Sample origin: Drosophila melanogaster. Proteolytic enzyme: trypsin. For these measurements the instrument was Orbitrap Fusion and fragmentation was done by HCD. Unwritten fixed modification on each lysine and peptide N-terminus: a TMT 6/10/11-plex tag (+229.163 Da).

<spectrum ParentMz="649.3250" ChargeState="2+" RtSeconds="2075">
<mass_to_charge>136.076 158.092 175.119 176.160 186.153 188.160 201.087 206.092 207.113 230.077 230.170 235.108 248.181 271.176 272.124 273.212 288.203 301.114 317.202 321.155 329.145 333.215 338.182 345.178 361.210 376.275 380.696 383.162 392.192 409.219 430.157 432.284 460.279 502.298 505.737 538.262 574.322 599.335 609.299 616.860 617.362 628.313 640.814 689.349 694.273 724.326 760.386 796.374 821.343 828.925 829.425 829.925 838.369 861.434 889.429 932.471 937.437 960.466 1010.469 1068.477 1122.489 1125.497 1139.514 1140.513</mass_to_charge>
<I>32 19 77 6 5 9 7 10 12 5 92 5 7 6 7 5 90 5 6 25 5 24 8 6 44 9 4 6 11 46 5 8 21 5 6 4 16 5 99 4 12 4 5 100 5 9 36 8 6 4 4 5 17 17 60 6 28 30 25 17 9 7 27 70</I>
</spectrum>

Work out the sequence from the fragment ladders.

The precursor is at m/z 649.3250, its charge is 2+, and its neutral mass is 1296.635 Da.

y ladder as read from the C-terminus, with water plus a proton (19.018) as the base:
y1 175.119: +156.101 = R
y2 338.182: +163.063 = Y
y3 409.219: +71.037 = A
y4 538.262: +129.043 = E
y5 609.299: +71.037 = A
y6 724.326: +115.027 = D
y7 838.369: +114.043 = N
y8 937.437: +99.068 = V
Remaining mass between the last y ion and MH+: 360.21 = M with the terminal +229.16

With a proton (1.007) as the starting point, the b ladder from the N-terminus reads:
b1 361.210: +360.203 = M with the terminal +229.16
b2 460.279: +99.069 = V
b3 574.322: +114.043 = N
b4 689.349: +115.027 = D
b5 760.386: +71.037 = A
b6 889.429: +129.043 = E
b7 960.466: +71.037 = A
Last b ion to MH+ minus water: 319.17 = a gap that fits R + Y (order open)

The matching peptide is MVNDAEAYR; 1296.634 Da is its calculated mass.

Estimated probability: 0.99
Peak identities: 175.12: y1; 338.18: y2; 409.22: y3; 538.26: y4; 609.30: y5; 724.33: y6; 838.37: y7; 937.44: y8; 361.21: b1; 460.28: b2; 574.32: b3; 689.35: b4; 760.39: b5; 889.43: b6; 960.47: b7; 158.09: y1-NH3; 321.16: y2-NH3; 392.19: y3-NH3; 821.34: y7-NH3; 333.22: a1; 432.28: a2; 861.43: a6; 932.47: a7; 640.81: prec-NH3²⁺; 201.09: int AE; 207.11: int AY-CO; 230.08: int ND; 235.11: int AY; 272.12: int AEA; 301.11: int NDA; 329.15: int VND; 430.16: int NDAE; 136.08: immonium Y; 230.17: tag ion